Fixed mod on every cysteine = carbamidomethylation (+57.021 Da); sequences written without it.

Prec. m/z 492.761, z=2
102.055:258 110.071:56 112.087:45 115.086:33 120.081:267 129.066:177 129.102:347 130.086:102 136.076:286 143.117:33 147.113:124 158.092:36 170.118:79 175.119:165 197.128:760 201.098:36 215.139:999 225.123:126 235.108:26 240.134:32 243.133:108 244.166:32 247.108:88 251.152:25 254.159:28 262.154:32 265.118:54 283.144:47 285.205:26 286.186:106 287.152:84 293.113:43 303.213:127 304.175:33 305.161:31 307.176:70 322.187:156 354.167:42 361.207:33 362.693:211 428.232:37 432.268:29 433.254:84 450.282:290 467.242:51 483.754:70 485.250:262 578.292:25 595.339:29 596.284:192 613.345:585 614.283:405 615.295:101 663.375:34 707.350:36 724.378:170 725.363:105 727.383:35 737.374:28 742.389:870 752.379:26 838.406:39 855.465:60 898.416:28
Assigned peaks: a1 102.055 | R-17 immonium 112.087 | F immonium 120.081 | y1-18 129.102 | y1-17 130.086 | Y immonium 136.076 | y1 147.113 | a2 215.139 | b2-18 225.123 | b2 243.133 | internal EY-28 265.118 | y2-18 285.205 | y2-17 286.186 | internal EY 293.113 | y2 303.213 | internal FR 304.175 | y4^2 307.176 | b3-18 354.167 | y5-18^2 362.693 | y3-18 432.268 | y3-17 433.254 | y3 450.282 | internal YFR 467.242 | p-18^2 483.754 | y4-18 595.339 | internal EYFR 596.284 | y4 613.345 | y5-18 724.378 | y5-17 725.363 | y5 742.389 | b6 838.406 | y6 855.465
Match: EIEYFRK
Estimated confidence: very high
Modifications: none | Chemical formula: C46H69N11O13 | Theoretical neutral mass: 983.5076 Da | Share of listed intensity explained: 66% | Bonds covered: 6 of 6 | Measured neutral mass: 983.507 Da

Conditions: The fragments were produced by HCD. The sample consists of synthetic peptides.